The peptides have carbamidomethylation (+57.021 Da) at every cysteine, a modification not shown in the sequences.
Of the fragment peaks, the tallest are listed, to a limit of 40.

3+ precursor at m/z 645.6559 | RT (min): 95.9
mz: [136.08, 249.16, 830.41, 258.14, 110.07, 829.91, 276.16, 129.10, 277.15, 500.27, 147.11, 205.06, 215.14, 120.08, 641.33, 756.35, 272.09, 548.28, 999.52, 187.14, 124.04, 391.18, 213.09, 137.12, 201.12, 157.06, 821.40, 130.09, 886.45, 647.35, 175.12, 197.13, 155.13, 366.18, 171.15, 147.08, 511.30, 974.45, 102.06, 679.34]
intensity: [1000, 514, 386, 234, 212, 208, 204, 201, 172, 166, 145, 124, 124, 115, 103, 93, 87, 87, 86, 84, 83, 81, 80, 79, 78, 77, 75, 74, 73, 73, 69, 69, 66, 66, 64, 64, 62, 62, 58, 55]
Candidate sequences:
- YLYLRN(+0.98)NQIDHIDEK, probability 45%
- YLYLRNNQ(+0.98)IDHIDEK, probability 25%
- YLYLRNN(+0.98)QIDHIDEK, probability 25%
Assignments for the first candidate: 147.11 (y1), 276.16 (y2), 391.18 (y3), 641.33 (y5), 756.35 (y6), 829.91 (y13^2+), 886.45 (y14^2+), 277.15 (b2), 830.41 (b13^2+), 129.10 (y1-H2O), 130.09 (y1-NH3), 258.14 (y2-H2O), 821.40 (b13-H2O^2+), 249.16 (a2), 366.18 (internal IDH), 548.28 (internal YLRN(+0.98)), 102.06 (imm(E)), 110.07 (imm(H)), 136.08 (imm(Y))

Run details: The sample derives from Homo sapiens. The sample: material: prostate tissue, FFPE radical prostatectomy; method: Super-SILAC spike-in standard, Q Exactive; extract: whole cell protein extract, FASP digest, SAX fractionation. Proteins were digested with trypsin. The peptide ions were fragmented by HCD.